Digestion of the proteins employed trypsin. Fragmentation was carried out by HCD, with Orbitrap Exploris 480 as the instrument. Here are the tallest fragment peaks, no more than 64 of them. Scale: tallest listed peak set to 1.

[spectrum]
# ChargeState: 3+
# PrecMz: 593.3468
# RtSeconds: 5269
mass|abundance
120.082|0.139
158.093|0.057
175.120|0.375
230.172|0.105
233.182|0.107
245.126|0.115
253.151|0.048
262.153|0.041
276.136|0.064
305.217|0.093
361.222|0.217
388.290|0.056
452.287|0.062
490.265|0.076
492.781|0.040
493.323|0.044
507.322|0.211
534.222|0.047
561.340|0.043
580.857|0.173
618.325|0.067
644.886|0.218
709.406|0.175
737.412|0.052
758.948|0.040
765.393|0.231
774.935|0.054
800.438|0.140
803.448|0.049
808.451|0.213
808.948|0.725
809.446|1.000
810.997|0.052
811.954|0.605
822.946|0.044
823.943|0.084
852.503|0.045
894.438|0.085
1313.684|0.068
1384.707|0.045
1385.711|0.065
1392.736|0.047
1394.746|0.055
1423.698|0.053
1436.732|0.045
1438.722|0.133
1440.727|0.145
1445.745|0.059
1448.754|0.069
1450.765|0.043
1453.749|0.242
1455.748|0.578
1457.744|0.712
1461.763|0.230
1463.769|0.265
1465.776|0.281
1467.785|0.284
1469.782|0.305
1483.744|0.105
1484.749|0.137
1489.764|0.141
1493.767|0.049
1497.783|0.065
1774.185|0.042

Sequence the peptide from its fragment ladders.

The uncharged mass of the precursor at m/z 593.3468 (3+) is 1777.019 Da.

The y series goes from the C-terminus, and its starting value is water plus a proton (19.018):
y1 175.120: +156.102 = R
y2 262.153: +87.033 = S
y3 361.222: +99.069 = V
y4 490.265: +129.043 = E
y5 618.325: +128.060 = Q
y6 765.393: +147.068 = F
y7 894.438: +129.045 = E
Spacing between the final y ion and MH+: 883.59 = a gap consistent with F + K(+304.21), after taking off the terminal +304.21

Combined: <883.59>EFQEVSR. These steps give only the mass of each gap.

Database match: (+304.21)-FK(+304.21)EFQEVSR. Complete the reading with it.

(+304.21)-FK(+304.21) weighs 883.578, for the gap of 883.59.
Total: 1777.002 Da calculated, 1777.019 Da from the precursor.

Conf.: firm, 99%
Fragment matches: 175.120 (y(1)) | 262.153 (y(2)) | 361.222 (y(3)) | 490.265 (y(4)) | 618.325 (y(5)) | 765.393 (y(6)) | 894.438 (y(7)) | 452.287 (b(1)) | 507.322 (b(3) 2+) | 580.857 (b(4) 2+) | 644.886 (b(5) 2+) | 709.406 (b(6) 2+) | 758.948 (b(7) 2+) | 158.093 (y(1)-NH3) | 245.126 (y(2)-NH3) | 534.222 (internal EFQE) | 120.082 (F immonium) | 305.217 (cleaved tag)